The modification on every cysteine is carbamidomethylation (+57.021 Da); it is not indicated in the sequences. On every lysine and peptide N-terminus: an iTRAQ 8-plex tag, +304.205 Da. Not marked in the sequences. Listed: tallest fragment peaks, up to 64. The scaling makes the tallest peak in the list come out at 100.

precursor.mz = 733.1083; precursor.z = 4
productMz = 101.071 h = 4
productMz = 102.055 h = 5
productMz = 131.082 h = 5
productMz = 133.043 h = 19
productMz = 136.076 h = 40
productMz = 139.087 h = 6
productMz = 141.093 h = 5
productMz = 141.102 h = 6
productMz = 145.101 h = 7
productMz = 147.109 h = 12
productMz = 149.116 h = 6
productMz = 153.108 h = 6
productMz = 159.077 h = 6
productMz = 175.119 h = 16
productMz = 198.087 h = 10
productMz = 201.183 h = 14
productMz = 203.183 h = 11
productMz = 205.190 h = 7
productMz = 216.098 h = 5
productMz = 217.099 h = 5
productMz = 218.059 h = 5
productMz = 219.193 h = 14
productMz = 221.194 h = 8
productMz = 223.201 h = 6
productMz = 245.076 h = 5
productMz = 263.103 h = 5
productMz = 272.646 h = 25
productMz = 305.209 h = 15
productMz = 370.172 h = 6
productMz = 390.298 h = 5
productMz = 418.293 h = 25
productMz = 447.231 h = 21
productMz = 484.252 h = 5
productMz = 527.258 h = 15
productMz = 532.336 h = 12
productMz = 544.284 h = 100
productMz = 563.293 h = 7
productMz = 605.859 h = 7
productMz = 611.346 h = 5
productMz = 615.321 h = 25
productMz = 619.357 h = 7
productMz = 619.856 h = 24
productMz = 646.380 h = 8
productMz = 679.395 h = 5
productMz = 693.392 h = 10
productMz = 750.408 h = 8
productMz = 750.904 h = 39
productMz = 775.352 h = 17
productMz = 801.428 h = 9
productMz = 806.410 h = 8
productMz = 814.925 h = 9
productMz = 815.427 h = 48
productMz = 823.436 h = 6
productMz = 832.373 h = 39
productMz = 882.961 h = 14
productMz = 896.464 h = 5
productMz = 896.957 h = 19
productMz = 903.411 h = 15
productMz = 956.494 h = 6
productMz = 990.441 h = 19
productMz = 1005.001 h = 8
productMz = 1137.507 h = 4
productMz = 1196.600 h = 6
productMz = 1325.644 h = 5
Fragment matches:
- y1, 175.119
- y4, 447.231
- y5, 544.284
- y5²⁺, 272.646
- y6, 615.321
- y7, 775.352
- y8, 832.373
- y9, 903.411
- y10, 990.441
- y11, 1137.507
- b1, 418.293
- b2, 532.336
- b3, 646.380
- b4, 806.410
- b5²⁺, 619.856
- b6²⁺, 693.392
- b7²⁺, 750.904
- b8²⁺, 815.427
- b9²⁺, 896.957
- y5-NH3, 527.258
- b5-NH3²⁺, 611.346
- b11-H2O²⁺, 1005.001
- a1, 390.298
- SA-CO internal, 131.082
- SA internal, 159.077
- SQ-H2O internal, 198.087
- SQ internal, 216.098
- GC internal, 218.059
- DE internal, 245.076
- FD internal, 263.103
- PGSQ internal, 370.172
- Imm-Q, 101.071
- Imm-E, 102.055
- Imm-C(cam), 133.043
- Imm-Y, 136.076
Matches:
1) INNCKFDEYFSAGCAPGSQR: confident, 99%
Modifications: only the fixed ones
Error: -2.3 ppm
Intensity explained: 74%
Bond coverage: 17 of 19
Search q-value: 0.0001
Observed mass: 2928.404 Da

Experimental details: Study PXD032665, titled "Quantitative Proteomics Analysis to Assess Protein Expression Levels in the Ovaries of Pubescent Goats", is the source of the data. The sample derives from Capra hircus. Recorded for this sample: strain: Anhui white goat; material: ovary; itraq mix: prepubertal and pubertal ovaries. Protease used: trypsin. Mass spectrometer: Q Exactive HF.